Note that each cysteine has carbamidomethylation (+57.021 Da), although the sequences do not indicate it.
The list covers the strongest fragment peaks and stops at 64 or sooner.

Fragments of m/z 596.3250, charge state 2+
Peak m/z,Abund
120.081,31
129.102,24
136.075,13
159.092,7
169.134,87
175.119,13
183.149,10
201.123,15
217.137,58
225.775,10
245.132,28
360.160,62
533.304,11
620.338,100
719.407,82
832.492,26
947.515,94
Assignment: LMDIVSAISSR
Match confidence: 99%
Other possibilities: none found
Molecular formula: C50H90N14O17S
Bond coverage: 6 of 10
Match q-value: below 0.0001
Source protein: O-fucosyltransferase family protein (LOC101266139, A0A3Q7HCV5)
Protein positions: 431-441
Species: Solanum lycopersicum
Observed mass: 1190.635 Da
Residues the ladder does not order: L1-M2, A7-S10
Assignments: y(1) at 175.119 | y(5) at 533.304 | y(6) at 620.338 | y(7) at 719.407 | y(8) at 832.492 | y(9) at 947.515 | b(2) at 245.132 | b(3) at 360.160 | a(2) at 217.137 | internal IS at 201.123

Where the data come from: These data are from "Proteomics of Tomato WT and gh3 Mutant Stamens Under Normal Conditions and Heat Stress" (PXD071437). Sample from Solanum lycopersicum. Sample conditions: strain: Micro-Tom; material: stamens from 10 mm floral buds. Digestion was done with trypsin. The experiment used Q Exactive as its mass spectrometer.